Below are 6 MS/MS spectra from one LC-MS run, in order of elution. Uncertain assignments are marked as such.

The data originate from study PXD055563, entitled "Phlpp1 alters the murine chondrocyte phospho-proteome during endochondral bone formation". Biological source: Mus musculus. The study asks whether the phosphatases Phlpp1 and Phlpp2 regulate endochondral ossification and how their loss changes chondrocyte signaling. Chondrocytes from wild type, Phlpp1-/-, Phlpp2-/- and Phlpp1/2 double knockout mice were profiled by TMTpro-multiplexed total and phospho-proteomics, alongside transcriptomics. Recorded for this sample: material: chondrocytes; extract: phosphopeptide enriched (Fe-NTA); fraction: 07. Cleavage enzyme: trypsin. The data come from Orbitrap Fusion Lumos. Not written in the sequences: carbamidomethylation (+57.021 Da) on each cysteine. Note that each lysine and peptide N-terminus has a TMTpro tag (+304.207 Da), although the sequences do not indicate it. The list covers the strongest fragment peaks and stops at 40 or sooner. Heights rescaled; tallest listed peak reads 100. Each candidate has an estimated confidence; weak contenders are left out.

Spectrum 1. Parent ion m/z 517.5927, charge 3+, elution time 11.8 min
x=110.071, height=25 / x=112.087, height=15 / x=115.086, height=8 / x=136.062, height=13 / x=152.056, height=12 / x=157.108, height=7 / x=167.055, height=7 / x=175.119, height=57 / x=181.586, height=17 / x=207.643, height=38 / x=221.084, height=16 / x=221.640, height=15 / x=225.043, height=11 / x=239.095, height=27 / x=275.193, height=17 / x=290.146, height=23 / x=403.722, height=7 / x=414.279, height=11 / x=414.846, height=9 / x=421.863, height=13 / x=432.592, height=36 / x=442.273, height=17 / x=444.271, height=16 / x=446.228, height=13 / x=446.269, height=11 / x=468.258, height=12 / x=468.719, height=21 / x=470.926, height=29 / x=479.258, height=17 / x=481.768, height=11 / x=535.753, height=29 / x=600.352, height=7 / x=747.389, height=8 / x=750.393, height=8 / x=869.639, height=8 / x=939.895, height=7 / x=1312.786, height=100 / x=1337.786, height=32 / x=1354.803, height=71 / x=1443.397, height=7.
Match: no peptide assigned
Neutral mass: 1549.756 Da

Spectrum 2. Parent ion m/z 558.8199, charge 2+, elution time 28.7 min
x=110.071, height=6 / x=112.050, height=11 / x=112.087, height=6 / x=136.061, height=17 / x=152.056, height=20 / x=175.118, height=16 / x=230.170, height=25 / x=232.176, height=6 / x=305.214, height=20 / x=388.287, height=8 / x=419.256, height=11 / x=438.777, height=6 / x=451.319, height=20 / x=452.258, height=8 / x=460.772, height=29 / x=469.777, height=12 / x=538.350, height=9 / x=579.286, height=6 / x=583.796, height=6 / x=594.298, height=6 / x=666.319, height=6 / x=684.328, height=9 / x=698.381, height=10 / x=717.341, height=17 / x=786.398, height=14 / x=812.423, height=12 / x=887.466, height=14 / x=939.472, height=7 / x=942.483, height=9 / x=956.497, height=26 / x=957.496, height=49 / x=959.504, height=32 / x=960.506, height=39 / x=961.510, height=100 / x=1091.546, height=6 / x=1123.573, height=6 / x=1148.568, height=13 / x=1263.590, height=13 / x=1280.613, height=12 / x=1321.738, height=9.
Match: unidentified
Neutral mass: 1115.625 Da

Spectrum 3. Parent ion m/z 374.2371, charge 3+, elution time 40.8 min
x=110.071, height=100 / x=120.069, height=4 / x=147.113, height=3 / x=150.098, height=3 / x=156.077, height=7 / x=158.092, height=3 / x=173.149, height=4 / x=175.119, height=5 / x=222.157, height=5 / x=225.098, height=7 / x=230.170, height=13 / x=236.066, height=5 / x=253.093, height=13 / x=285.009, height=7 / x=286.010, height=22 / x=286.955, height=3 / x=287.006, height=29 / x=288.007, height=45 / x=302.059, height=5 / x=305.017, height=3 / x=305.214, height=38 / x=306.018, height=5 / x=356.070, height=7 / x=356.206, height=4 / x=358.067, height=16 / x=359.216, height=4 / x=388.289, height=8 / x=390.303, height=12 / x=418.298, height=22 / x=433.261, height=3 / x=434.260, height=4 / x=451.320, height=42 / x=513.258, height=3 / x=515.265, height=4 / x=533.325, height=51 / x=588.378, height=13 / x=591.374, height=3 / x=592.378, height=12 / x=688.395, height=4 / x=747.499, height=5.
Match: no peptide assigned
Neutral mass: 1119.689 Da

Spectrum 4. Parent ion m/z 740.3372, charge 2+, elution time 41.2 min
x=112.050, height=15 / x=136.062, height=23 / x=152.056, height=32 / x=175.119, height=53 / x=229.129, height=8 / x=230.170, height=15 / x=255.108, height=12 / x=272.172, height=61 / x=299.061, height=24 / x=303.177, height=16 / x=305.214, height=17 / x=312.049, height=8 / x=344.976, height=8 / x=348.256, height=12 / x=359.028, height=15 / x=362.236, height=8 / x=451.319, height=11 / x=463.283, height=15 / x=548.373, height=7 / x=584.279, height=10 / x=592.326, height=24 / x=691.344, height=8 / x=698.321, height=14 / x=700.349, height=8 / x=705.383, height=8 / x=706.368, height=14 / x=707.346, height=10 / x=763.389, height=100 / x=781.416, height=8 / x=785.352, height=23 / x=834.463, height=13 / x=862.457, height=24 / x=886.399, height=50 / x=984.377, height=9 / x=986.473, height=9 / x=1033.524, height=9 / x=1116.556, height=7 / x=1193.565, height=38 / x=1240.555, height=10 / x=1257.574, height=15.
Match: no confident match
Neutral mass: 1478.660 Da

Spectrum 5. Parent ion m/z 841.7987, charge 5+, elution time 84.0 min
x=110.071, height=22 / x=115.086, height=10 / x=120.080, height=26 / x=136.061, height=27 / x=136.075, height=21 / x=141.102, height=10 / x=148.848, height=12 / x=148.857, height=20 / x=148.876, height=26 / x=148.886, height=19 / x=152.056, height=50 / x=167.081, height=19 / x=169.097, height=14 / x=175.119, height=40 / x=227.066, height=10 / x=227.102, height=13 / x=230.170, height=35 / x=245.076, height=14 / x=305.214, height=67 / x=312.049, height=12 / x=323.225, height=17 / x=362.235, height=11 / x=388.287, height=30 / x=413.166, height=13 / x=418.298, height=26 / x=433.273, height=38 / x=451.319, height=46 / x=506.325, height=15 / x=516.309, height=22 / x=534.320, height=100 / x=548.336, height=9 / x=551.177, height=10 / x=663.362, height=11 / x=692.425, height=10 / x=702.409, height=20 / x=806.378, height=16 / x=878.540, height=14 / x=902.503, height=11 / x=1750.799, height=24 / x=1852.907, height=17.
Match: none found
Neutral mass: 4203.957 Da

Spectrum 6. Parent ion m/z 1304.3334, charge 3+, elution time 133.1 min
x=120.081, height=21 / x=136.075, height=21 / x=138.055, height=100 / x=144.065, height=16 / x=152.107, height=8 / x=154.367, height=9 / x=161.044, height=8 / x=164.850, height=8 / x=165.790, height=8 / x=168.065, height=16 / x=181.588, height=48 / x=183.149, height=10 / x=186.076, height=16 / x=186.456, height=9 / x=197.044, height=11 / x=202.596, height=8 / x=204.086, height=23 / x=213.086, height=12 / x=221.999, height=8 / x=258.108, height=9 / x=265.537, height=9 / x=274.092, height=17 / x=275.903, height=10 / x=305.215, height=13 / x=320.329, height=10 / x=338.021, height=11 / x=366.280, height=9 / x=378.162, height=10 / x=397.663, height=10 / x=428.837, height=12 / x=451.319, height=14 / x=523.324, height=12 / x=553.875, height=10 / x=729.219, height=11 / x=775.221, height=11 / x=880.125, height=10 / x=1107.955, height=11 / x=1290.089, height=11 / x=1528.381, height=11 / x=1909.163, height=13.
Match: no confident match
Neutral mass: 3909.978 Da